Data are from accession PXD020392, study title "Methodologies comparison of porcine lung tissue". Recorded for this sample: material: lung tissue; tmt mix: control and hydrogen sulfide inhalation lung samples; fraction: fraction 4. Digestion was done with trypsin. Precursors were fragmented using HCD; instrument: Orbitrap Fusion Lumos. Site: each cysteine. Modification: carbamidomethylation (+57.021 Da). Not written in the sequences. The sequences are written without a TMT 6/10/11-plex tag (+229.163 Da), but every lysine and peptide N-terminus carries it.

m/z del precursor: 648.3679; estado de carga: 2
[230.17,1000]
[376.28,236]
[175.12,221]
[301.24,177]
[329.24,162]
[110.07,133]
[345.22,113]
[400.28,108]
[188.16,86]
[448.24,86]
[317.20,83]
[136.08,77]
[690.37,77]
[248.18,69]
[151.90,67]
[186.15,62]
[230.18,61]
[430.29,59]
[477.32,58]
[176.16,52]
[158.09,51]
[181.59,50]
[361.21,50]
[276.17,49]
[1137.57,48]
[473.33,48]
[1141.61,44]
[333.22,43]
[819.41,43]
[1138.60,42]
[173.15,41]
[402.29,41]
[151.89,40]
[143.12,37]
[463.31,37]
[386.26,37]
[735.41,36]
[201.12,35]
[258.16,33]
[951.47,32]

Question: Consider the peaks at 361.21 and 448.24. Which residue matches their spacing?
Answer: The gap equals 87.03 and corresponds to serine (S), which has a residue mass of 87.03.

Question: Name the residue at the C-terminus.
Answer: Lysine, K.

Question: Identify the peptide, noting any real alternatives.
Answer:
1. MSLEETK - 99%

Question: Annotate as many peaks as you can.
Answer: 230.17: whole tag, 376.28: y1, 448.24: b2, 690.37: b4, 477.32: y2, 361.21: b1, 333.22: a1, 819.41: b5, 735.41: y4

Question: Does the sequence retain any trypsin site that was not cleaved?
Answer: Zero missed sites.